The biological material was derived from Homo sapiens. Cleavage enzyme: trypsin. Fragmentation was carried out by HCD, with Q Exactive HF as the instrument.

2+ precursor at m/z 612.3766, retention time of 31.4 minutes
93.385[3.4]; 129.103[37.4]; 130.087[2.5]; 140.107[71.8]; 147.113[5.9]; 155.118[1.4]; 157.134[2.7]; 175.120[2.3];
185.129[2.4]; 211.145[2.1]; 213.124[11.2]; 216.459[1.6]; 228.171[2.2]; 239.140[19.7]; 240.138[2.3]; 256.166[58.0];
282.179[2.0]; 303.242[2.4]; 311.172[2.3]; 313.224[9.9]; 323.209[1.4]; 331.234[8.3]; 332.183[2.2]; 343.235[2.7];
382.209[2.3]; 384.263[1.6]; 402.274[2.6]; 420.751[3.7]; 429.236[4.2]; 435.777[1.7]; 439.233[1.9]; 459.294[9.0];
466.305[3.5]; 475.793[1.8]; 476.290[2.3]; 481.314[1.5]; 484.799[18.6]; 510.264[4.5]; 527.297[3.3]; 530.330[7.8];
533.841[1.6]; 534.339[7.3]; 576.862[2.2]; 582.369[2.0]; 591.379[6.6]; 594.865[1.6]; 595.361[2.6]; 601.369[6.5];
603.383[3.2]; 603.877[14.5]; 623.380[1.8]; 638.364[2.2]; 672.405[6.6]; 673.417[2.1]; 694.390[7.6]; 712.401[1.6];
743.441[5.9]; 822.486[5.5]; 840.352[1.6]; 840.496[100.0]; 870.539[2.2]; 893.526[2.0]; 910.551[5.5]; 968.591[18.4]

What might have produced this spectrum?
{"AK[Propionyl]KPAAAAGAK[Propionyl]K": "90%"}

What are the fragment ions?
y1 147.113 | y2 331.234 | y3 402.274 | y4 459.294 | y5 530.330 | y6 601.369 | y7 672.405 | y8 743.441 | y9 840.496 | y9 2+ 420.751 | y10 968.591 | y10 2+ 484.799 | y11 2+ 576.862 | b2 256.166 | b3 384.263 | b4 481.314 | b9 822.486 | b10 893.526 | y1-H2O 129.103 | y1-NH3 130.087 | y2-H2O 313.224 | y10-NH3 2+ 476.290 | b2-NH3 239.140 | b5-H2O 534.339 | a2 228.171 | int. PAAA 311.172 | int. PAAAA 382.209 | int. PAAAAG 439.233